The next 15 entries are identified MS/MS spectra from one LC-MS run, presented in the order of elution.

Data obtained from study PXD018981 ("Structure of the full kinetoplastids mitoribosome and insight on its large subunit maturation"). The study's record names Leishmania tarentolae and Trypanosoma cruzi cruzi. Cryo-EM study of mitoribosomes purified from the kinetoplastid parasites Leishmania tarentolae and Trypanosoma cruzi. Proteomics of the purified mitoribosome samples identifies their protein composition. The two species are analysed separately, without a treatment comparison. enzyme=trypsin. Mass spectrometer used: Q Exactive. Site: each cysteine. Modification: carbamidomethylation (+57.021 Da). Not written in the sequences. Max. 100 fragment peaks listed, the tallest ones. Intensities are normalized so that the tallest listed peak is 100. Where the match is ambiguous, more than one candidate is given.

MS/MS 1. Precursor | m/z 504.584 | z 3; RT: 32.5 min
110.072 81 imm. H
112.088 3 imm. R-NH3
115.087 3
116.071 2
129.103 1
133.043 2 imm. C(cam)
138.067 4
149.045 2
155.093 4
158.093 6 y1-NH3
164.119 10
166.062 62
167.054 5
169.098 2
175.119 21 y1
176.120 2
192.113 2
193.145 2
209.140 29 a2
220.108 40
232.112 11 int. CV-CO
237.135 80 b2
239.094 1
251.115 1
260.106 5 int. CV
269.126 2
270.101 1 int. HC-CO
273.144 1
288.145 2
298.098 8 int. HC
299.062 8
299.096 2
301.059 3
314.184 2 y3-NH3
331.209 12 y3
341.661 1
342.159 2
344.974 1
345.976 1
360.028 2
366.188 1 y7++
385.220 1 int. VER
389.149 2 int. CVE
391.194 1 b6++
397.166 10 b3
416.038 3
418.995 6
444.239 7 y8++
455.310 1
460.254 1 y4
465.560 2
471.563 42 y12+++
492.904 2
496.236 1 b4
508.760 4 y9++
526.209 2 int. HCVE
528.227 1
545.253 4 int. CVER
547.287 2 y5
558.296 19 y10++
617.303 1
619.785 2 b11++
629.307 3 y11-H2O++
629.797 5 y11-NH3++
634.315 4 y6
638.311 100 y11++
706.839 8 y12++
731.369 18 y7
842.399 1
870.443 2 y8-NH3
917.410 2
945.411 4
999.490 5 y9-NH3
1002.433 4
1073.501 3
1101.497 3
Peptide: VHCVERPSSEGVR (firm)
PTMs: only the fixed ones; Matched intensity: 71%; Source protein: Mitochondrial RNA binding complex 1 subunit (LtaPh_3327400, A0A640KWS6); Taxon: Leishmania tarentolae; Measured neutral mass: 1510.730 Da

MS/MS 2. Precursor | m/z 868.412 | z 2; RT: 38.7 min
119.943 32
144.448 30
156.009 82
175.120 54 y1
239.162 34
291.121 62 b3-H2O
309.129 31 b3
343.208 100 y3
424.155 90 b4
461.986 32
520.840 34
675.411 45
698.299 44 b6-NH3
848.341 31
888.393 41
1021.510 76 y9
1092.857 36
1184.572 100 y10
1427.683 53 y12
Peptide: GNHDKYTYNQATPAR (good)
PTMs: none; Matched intensity: 61%; Source protein: Uncharacterized protein (LtaPh_0301400, A0A640KCN9); Taxon: Leishmania tarentolae; Measured neutral mass: 1734.809 Da

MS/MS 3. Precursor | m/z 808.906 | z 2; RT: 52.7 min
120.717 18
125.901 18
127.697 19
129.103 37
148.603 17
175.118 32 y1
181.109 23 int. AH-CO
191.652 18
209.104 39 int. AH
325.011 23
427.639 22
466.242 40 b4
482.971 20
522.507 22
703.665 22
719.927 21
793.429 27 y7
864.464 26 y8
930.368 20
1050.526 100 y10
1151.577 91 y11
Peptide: EKAHTGEAFAATVER (good)
PTMs: none; Matched intensity: 58%; Source protein: Uncharacterized protein (LtaPh_1500700, A0A640KBX9); Taxon: Leishmania tarentolae; Measured neutral mass: 1615.797 Da

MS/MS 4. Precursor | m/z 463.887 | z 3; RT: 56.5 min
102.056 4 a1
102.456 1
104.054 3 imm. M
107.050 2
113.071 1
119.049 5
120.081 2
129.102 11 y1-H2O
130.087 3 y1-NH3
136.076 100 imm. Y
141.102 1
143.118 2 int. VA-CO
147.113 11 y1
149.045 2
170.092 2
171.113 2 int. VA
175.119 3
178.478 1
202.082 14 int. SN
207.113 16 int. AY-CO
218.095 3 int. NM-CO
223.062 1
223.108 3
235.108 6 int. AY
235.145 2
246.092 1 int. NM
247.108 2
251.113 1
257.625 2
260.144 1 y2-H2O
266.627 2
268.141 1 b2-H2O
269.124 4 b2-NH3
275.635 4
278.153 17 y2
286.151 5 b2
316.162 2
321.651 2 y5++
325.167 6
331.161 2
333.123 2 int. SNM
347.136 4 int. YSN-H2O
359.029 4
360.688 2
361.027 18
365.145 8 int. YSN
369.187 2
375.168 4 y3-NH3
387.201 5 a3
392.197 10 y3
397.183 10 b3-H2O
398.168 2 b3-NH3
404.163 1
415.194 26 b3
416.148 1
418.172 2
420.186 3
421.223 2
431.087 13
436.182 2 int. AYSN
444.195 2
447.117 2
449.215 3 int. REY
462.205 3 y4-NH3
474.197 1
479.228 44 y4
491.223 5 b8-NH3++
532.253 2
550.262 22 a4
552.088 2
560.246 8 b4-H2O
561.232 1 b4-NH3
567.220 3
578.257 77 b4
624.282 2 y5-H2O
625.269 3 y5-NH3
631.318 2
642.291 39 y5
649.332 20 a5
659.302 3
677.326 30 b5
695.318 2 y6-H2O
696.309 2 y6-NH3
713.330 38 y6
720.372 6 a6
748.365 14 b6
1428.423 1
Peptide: EREYVAYSNMK (firm)
PTMs: none; Matched intensity: 84%; Source protein: Enoyl-CoA hydratase/isomerase domain-containing protein (LtaPh_3633800, A0A640KUU3); Taxon: Leishmania tarentolae; Measured neutral mass: 1388.639 Da

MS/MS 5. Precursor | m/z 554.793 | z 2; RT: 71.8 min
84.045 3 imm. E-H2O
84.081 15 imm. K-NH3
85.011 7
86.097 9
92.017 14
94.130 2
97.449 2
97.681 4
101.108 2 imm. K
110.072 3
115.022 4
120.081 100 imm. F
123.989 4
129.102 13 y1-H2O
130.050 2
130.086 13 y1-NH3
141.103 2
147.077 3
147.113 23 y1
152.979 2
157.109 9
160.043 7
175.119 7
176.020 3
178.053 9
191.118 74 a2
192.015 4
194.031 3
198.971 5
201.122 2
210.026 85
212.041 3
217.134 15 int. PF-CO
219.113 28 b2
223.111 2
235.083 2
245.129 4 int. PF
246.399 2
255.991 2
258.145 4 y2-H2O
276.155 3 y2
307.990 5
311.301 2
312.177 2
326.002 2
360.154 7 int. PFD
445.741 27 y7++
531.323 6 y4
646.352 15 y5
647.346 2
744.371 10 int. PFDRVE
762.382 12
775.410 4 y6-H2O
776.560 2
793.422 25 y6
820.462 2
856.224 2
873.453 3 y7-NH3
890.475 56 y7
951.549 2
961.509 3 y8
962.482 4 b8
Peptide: FAPFDRVEK (firm)
PTMs: none; Matched intensity: 66%; Source protein: Uncharacterized protein (LtaPh_2830000, A0A640KL84); Taxon: Leishmania tarentolae; Measured neutral mass: 1107.571 Da

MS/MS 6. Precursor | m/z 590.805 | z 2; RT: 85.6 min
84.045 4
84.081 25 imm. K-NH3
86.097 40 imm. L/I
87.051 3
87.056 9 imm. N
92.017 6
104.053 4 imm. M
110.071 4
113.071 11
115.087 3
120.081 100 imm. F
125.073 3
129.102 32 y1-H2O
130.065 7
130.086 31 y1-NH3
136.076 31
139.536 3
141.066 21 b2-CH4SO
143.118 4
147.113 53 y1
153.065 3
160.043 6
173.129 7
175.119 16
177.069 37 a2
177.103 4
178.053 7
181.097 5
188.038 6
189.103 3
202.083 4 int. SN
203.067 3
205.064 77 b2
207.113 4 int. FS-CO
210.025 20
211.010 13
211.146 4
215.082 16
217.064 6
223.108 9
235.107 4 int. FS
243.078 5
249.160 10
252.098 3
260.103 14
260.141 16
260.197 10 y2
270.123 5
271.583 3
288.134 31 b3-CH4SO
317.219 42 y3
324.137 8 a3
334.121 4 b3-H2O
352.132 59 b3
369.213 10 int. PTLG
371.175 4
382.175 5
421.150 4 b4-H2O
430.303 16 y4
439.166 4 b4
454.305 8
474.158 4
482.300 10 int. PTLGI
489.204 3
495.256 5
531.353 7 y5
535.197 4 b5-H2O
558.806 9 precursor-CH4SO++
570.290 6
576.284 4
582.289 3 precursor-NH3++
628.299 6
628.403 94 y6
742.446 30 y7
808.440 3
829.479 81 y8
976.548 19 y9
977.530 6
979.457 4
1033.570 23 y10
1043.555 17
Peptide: M(ox)GFSNPTLGIK (firm)
PTMs: oxidation on M1; Matched intensity: 73%; Measured neutral mass: 1179.595 Da

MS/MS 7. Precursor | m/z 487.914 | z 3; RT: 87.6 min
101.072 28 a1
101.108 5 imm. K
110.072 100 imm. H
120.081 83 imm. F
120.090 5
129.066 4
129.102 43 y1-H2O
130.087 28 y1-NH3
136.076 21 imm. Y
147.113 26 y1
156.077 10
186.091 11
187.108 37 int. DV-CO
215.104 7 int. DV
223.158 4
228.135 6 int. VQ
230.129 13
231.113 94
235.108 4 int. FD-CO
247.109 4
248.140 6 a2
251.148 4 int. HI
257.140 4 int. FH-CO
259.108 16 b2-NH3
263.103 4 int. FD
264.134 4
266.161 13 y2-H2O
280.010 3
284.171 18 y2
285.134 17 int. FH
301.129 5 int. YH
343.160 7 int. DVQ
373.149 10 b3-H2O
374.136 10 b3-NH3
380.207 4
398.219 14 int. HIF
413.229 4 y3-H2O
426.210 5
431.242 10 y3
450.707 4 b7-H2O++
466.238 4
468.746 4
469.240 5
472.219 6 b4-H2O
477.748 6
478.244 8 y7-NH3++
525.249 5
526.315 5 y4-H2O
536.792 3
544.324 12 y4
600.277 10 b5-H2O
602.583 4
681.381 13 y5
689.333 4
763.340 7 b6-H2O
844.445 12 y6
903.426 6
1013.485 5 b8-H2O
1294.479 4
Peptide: QFDVQYHIFHK (firm)
PTMs: none; Matched intensity: 75%; Source protein: Superoxide dismutase, putative (LtaPh_3027600, A0A640KMR3); Taxon: Leishmania tarentolae; Measured neutral mass: 1460.720 Da

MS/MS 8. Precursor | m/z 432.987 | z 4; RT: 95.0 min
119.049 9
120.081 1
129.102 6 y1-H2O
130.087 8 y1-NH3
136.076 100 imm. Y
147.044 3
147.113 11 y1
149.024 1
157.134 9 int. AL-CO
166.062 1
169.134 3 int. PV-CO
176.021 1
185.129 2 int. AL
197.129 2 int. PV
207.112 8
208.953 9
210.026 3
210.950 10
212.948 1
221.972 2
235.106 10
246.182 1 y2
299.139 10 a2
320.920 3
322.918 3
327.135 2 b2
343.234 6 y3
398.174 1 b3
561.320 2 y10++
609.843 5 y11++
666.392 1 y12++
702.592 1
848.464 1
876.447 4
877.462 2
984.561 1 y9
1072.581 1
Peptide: YYALPHLRGPSMPVK (firm)
PTMs: none; Matched intensity: 70%; Source protein: Uncharacterized protein (LtaPh_3224700, A0A640KQ02); Taxon: Leishmania tarentolae; Measured neutral mass: 1727.919 Da

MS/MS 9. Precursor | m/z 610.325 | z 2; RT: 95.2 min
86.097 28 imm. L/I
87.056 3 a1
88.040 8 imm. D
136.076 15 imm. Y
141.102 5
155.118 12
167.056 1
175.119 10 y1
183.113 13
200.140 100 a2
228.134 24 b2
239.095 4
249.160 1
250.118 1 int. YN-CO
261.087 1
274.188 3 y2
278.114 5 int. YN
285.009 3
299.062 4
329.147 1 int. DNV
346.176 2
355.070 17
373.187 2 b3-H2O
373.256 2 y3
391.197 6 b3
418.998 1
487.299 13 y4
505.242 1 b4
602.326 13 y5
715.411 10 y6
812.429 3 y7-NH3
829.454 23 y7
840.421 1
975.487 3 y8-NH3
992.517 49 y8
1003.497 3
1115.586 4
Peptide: NIYNIDNVVR (firm)
PTMs: none; Matched intensity: 82%; Source protein: Large ribosomal subunit protein uL23m (LtaPh_2509400, A0A640KI00); Taxon: Leishmania tarentolae; Measured neutral mass: 1218.635 Da

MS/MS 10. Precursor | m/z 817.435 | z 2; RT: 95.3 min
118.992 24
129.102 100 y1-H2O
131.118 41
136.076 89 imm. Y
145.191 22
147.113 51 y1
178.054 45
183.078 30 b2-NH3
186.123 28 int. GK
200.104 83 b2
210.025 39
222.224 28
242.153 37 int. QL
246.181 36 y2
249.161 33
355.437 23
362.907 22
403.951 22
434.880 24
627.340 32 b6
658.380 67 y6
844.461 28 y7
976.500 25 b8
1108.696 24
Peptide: AQLGKEYWPSVEVK (good)
PTMs: none; Matched intensity: 64%; Source protein: Uncharacterized protein (LtaPh_2706400, A0A640KK59); Taxon: Leishmania tarentolae; Measured neutral mass: 1632.855 Da

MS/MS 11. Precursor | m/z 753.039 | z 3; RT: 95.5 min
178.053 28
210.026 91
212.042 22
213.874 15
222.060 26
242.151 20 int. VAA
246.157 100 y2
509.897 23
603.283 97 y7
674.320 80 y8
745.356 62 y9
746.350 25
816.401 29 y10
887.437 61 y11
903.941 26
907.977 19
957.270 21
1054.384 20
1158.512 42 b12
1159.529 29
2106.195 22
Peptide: LMREEAGAGGDALVAAAAGGAGDAR (good)
PTMs: none; Matched intensity: 57%; Source protein: Uncharacterized protein (LtaPh_2716400, A0A640KKM9); Taxon: Leishmania tarentolae; Measured neutral mass: 2256.095 Da

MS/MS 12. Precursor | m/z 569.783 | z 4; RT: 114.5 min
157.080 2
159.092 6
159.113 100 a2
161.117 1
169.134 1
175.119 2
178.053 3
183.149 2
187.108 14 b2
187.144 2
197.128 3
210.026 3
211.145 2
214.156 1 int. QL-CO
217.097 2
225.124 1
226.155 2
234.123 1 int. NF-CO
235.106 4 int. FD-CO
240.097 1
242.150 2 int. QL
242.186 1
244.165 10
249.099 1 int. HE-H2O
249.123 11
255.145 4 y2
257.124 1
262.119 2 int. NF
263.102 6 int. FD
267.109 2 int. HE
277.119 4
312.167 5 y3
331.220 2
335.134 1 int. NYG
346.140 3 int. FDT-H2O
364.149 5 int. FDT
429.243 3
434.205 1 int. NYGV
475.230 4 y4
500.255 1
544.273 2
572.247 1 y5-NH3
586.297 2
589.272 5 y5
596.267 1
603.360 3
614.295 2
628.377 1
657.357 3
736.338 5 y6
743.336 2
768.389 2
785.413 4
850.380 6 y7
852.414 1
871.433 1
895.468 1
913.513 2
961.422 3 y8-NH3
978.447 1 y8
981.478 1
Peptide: SVFDTLHEKQLQNFNYGVH (good)
PTMs: none; Matched intensity: 65%; Source protein: Uncharacterized protein (LtaPh_2117000, A0A640KFB9); Taxon: Leishmania tarentolae; Measured neutral mass: 2275.103 Da
Likely interfering peptide: FEQQHPLLSTALKQLDGQPK/4 at m/z 570.31, with y2 (244.165); b2 (277.119); y4 (429.243); y5 (544.273); y6 (657.357); y7 (785.413); y8 (913.513)

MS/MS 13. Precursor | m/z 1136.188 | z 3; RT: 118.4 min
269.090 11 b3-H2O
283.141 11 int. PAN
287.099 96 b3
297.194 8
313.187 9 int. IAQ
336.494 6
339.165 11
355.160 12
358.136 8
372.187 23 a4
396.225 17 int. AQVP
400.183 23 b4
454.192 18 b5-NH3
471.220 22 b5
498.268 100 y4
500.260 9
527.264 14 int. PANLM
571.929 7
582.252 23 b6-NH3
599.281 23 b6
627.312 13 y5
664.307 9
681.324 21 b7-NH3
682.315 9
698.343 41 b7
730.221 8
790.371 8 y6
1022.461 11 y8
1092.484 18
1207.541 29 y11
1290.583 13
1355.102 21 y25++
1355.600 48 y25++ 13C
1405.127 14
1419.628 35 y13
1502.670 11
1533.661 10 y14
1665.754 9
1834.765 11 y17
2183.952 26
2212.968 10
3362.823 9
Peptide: DGNIAQVPANLMPNHATENPDGGATMYEPPER (good)
PTMs: none; Matched intensity: 76%; Source protein: Uncharacterized protein (LtaPh_3535400, A0A640KU25); Taxon: Leishmania tarentolae; Measured neutral mass: 3405.542 Da

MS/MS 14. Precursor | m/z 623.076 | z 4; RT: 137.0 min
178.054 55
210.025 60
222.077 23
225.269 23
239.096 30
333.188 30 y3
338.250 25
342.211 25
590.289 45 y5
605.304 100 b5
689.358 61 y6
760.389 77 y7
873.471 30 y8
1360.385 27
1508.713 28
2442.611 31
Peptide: RGDYIPGIKVDGMDVLAVQEGTR (good)
PTMs: none; Matched intensity: 51%; Source protein: pyruvate dehydrogenase (acetyl-transferring) (LtaPh_1813400, A0A640KF87); Taxon: Leishmania tarentolae; Measured neutral mass: 2488.275 Da

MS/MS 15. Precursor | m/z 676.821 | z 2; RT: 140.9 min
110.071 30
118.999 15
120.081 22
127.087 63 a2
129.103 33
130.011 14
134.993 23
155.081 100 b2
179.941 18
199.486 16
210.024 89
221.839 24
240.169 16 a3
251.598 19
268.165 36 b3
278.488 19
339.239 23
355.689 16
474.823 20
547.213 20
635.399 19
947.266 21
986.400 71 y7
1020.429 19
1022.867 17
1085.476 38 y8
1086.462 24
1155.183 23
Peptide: GPIVMELDCYR (good)
PTMs: only the fixed ones; Matched intensity: 38%; Source protein: pyruvate dehydrogenase (acetyl-transferring) (LtaPh_1813400, A0A640KF87); Taxon: Leishmania tarentolae; Measured neutral mass: 1351.627 Da